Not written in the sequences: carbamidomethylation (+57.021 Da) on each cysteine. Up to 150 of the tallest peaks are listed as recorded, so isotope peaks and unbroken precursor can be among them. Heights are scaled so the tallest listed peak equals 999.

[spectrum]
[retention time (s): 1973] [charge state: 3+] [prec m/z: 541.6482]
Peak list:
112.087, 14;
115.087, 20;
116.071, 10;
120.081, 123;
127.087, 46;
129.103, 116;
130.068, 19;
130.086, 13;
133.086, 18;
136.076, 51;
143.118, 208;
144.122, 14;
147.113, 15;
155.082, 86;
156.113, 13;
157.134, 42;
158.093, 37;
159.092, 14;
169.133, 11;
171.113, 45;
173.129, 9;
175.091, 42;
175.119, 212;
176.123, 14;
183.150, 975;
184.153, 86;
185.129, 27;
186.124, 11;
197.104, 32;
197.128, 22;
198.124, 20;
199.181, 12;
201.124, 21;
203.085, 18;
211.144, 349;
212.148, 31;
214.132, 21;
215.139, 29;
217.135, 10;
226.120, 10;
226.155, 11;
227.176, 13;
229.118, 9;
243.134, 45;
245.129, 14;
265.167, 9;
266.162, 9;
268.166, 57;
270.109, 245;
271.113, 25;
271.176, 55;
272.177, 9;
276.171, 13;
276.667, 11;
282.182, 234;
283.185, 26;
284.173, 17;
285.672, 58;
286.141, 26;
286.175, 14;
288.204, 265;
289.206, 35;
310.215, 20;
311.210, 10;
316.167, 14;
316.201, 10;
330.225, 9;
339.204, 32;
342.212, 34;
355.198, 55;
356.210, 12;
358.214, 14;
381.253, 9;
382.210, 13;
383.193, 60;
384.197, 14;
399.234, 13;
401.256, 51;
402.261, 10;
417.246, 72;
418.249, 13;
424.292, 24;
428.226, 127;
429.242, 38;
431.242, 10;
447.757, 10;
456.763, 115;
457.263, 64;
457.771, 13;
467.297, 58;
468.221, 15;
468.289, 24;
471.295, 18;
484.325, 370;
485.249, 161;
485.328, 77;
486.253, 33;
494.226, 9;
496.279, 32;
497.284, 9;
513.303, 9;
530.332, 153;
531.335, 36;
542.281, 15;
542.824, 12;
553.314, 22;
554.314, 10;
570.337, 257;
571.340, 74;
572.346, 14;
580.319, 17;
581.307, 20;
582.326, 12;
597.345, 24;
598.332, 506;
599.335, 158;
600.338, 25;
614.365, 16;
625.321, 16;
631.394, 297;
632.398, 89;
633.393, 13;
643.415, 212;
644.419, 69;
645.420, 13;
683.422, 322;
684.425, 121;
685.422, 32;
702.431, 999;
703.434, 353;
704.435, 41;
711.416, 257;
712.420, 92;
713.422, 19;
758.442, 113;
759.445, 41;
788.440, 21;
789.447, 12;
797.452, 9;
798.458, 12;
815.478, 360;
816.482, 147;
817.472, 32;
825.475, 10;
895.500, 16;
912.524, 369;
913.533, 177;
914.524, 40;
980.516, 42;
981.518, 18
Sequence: GRVDGLLPGDLLELR, near certain
Monoisotopic mass: 1621.9152 Da; Error: +4.7 ppm; Bond coverage: 11 of 14; From protein: OmpA-like domain-containing protein (NITMOv2_0169, A0A0K2G6X2); Neutral mass: 1621.923 Da
Labelled peaks:
  112.087 R-NH3 immonium
  158.093 y1-NH3
  175.119 y1
  176.123 y1 M+1
  197.104 b2-NH3
  214.132 b2
  268.166 int. LPG
  270.109 int. PGD
  271.113 int. PGD M+1
  271.176 y2-NH3
  272.177 y2-NH3 M+1
  286.141 int. DGL
  288.204 y2
  289.206 y2 M+1
  356.210 b7 2+
  381.253 int. GLLP
  383.193 int. LPGD
  384.197 int. LPGD M+1
  399.234 y3-H2O
  417.246 y3
  418.249 y3 M+1
  428.226 b4
  447.757 y8-H2O 2+
  456.763 y8 2+
  457.263 y8 2+ M+1
  468.221 b5-NH3
  485.249 b5
  486.253 b5 M+1
  496.279 int. PGDLL
  497.284 int. PGDLL M+1
  513.303 y9 2+
  530.332 y4
  531.335 y4 M+1
  570.337 a6
  571.340 a6 M+1
  572.346 a6 M+2
  580.319 b6-H2O
  581.307 b6-NH3
  598.332 b6
  599.335 b6 M+1
  600.338 b6 M+2
  625.321 int. PGDLLE
  643.415 y5
  644.419 y5 M+1
  645.420 y5 M+2
  683.422 a7
  684.425 a7 M+1
  685.422 a7 M+2
  711.416 b7
  712.420 b7 M+1
  713.422 b7 M+2
  758.442 y6
  759.445 y6 M+1
  797.452 y7-H2O
  912.524 y8
  913.533 y8 M+1
  980.516 b10
  981.518 b10 M+1

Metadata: Taxon: Nitrospira moscoviensis. Experimental condition: strain: M-1; genome: NZ_CP011801.1; material: cells; medium: NOB mineral salts medium with nitrite; setting: membrane bioreactor, steady state; extract: membrane protein fraction (DDM solubilised). Proteins were proteolysed with trypsin. Spectra were acquired on Q Exactive.